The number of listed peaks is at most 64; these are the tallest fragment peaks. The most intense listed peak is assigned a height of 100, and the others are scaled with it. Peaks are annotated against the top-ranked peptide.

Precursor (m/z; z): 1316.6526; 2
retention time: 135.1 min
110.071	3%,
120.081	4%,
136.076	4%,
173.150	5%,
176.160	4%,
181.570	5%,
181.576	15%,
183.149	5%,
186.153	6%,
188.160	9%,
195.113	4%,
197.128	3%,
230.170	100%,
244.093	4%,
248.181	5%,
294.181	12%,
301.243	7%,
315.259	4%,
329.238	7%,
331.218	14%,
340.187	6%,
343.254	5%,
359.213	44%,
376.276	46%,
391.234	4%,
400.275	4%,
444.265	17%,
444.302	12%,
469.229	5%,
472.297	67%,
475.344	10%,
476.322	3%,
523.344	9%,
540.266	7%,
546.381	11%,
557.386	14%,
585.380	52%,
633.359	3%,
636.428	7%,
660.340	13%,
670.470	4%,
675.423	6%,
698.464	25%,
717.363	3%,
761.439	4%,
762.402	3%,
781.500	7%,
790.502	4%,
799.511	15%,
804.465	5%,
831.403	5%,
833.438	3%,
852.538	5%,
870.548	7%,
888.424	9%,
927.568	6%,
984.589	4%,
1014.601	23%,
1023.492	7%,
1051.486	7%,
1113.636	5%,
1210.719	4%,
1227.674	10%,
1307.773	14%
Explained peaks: 376.276 -> y1; 523.344 -> y2; 636.428 -> y3; 329.238 -> b1; 444.265 -> b2; 660.340 -> b4; 717.363 -> b5; 831.403 -> b6; 888.424 -> b7; 1051.486 -> b8; 301.243 -> a1; 1023.492 -> a8; 120.081 -> Imm-F; 136.076 -> Imm-Y; 230.170 -> whole tag
Candidate: [+229.1629]-VDTDGNGYISC[+57.0215]NELNDLFK[+229.1629]
ID confidence: 0.99
Competing matches: none close
Modifications: a TMT 6/10/11-plex tag on the N-terminus, carbamidomethylation on C11 and a TMT 6/10/11-plex tag on K19; Precursor mass error: +0.5 ppm; Bond coverage: 10 of 18; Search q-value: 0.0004; Source protein: Plastin-2 (Lcp1, Q61233); Position in protein: 21-39; Order taken from the database: T3-D4, I9-D16
Probably mixed in: [+229.1629]-ELIITAGGENVPPVPIEEAVK[+229.1629] (2+), giving 472.297 -> b2; 475.344 -> y2; 546.381 -> y3; 585.380 -> b3; 675.423 -> y4; 698.464 -> b4; 799.511 -> b5; 804.465 -> y5; 870.548 -> b6; 927.568 -> b7; 984.589 -> b8; 1014.601 -> y7; 1113.636 -> b9; 1210.719 -> y9; 1227.674 -> b10; 1307.773 -> y10

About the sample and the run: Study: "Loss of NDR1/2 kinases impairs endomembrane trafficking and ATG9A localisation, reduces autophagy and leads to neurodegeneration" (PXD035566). Species: Mus musculus. Recorded for this sample: strain: C57BL/6J background; material: hippocampus; time: postnatal day 20; extract: total proteome (phospho-enrichment flow-through), high-pH reversed-phase fraction; tmt mix: 5 control and 5 Ndr1/2 double knockout hippocampi; fraction: high-pH fraction 4. Proteins were cut into peptides with trypsin. Instrument = Orbitrap Eclipse; fragmentation = HCD.